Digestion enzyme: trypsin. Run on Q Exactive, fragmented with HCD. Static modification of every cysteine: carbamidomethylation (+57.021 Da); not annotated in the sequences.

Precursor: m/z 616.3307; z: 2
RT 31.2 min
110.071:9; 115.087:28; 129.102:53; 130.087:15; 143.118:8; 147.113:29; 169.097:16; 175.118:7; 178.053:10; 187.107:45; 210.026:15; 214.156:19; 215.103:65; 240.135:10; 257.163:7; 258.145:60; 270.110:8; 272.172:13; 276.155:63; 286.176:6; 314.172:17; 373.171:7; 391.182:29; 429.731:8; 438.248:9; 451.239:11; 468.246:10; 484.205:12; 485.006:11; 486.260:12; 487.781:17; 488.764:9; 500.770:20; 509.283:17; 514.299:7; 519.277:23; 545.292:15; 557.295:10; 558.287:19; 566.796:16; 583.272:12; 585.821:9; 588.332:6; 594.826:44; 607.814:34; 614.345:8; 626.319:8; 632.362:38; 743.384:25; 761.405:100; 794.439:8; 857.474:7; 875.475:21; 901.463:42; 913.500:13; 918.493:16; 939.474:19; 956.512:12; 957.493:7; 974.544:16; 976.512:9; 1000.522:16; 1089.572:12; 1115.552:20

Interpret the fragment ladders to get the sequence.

Converting the precursor at m/z 616.3307 (2+) to neutral mass gives 1230.647 Da.

y ladder, read from the C-terminal end, beginning with water plus a proton (19.018):
y1 147.113: +128.095 = K
y2 276.155: +129.042 = E
y3 391.182: +115.027 = D
y4 519.277: +128.095 = K
y5 632.362: +113.085 = L/I
y6 761.405: +129.043 = E
y7 918.493: +157.088 = R(+0.98)
Whole peptide (MH+) minus the last y ion: 313.16 = a gap, left open

With a proton (1.007) as the starting point, the b ladder from the N-terminus reads:
b2 215.103: +214.096 = maybe D + V; order not shown
b3 314.172: +99.069 = V
b ion 956.512: +642.340 = a gap, left open
Between the last b ion and the whole peptide (MH+ - H2O): 257.13 = maybe A + W, or E + K, or R + T; order not shown

The steps fix (214.096 Da)VR(cit)ELKDEK, where a mass stands for residues that they leave open. Any L could be I.

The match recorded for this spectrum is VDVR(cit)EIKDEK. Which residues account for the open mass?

214.096 Da is VD, whose residues add up to 214.095.
Whole peptide: calculated 1230.646 Da, measured 1230.647.

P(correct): 90%
What each peak is: {"y1-H2O": 129.102, "y1-NH3": 130.087, "y1": 147.113, "a2": 187.107, "b2": 215.103, "int(VR(cit))": 257.163, "y2-H2O": 258.145, "y2": 276.155, "a3": 286.176, "b3": 314.172, "y3-H2O": 373.171, "y3": 391.182, "y7-NH3 2+": 451.239, "int(EIKD)": 486.260, "y8-NH3 2+": 500.770, "y8 2+": 509.283, "y4": 519.277, "y9-NH3 2+": 558.287, "y9 2+": 566.796, "b5-NH3": 583.272, "precursor-NH3 2+": 607.814, "y5-H2O": 614.345, "y5": 632.362, "y6": 761.405, "y7-NH3": 901.463, "y7": 918.493, "b8-NH3": 939.474, "b8": 956.512, "y9-NH3": 1115.552}